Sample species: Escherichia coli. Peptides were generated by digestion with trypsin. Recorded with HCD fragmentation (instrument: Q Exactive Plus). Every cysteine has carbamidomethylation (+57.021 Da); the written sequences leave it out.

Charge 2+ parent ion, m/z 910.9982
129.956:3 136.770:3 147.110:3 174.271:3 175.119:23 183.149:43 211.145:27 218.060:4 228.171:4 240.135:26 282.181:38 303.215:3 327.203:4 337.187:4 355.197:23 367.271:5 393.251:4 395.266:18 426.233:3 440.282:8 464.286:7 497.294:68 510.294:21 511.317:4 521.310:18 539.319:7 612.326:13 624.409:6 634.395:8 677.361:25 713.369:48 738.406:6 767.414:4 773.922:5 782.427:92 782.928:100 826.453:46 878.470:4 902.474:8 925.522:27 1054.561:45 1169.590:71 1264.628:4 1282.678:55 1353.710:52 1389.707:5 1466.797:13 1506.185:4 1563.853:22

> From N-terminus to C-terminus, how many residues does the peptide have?
17 residues.

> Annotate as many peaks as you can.
175.119 y1+ | 303.215 y2+ | 497.294 y4+ | 612.326 y5+ | 713.369 y6+ | 826.453 y7+ | 925.522 y8+ | 1054.561 y9+ | 1169.590 y10+ | 1282.678 y11+ | 1353.710 y12+ | 677.361 y12++ | 1466.797 y13+ | 1563.853 y14+ | 782.427 y14++ | 355.197 b4+ | 539.319 b6+ | 773.922 y14-NH3++ | 240.135 b3-H2O+ | 337.187 b4-H2O+ | 521.310 b6-H2O+ | 634.395 b7-H2O+ | 878.470 b9-H2O+ | 327.203 a4+ | 183.149 int(LP-CO) | 211.145 int(LP) | 282.181 int(PIA) | 395.266 int(LPIA) | 510.294 int(PIALD) | 782.928 y14++ isotope

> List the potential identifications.
GSLPIALDEVITDGHKR [99%]

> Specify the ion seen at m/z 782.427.
m/z 782.427 = y14++; the last 14 residues (PIALDEVITDGHKR), charge 2+.

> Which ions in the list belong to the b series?
b4 and b6.

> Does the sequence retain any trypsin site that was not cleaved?
Missed after K16; count 1.